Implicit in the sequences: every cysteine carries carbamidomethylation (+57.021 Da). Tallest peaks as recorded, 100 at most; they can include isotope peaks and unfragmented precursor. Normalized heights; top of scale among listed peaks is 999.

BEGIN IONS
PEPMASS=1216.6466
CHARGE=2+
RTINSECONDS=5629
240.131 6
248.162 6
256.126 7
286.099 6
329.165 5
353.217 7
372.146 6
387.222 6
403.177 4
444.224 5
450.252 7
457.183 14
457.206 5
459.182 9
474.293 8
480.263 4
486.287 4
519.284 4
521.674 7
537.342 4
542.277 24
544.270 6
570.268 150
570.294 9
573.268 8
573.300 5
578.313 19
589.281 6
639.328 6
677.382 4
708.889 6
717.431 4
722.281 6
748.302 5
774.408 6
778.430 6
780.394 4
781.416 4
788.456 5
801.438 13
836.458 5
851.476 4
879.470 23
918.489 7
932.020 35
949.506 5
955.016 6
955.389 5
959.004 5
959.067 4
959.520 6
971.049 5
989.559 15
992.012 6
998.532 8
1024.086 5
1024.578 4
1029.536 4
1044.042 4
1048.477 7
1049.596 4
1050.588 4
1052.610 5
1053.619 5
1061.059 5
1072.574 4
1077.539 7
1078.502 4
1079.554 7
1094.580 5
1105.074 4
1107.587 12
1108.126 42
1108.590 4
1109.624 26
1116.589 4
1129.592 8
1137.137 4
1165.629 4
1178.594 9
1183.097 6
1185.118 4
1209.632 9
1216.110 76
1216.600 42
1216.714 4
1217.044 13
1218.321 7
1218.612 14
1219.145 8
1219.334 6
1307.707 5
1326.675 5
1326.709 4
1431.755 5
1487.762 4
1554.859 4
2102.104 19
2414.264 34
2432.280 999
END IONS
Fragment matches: 248.16 [y2]; 450.25 [y4]; 578.31 [y6]; 677.38 [y7]; 778.43 [y8]; 1049.60 [y11]; 1326.68 [y13]; 932.02 [y18++]; 1024.09 [y20++]; 1108.13 [y22++]; 457.18 [b5]; 570.27 [b6]; 780.39 [b8]; 879.47 [b9]; 573.30 [y12-H2O++]; 542.28 [a6]; 851.48 [a9]; 2432.28 [p]; 1024.58 [y20++ isotope]
Best match: GCPAALPLVNIYNTLGTVGATTTK
Reliability: tentative
Runners-up: none found

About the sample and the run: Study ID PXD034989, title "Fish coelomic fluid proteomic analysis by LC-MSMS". Proteins were digested with trypsin. Spectra from timsTOF Pro.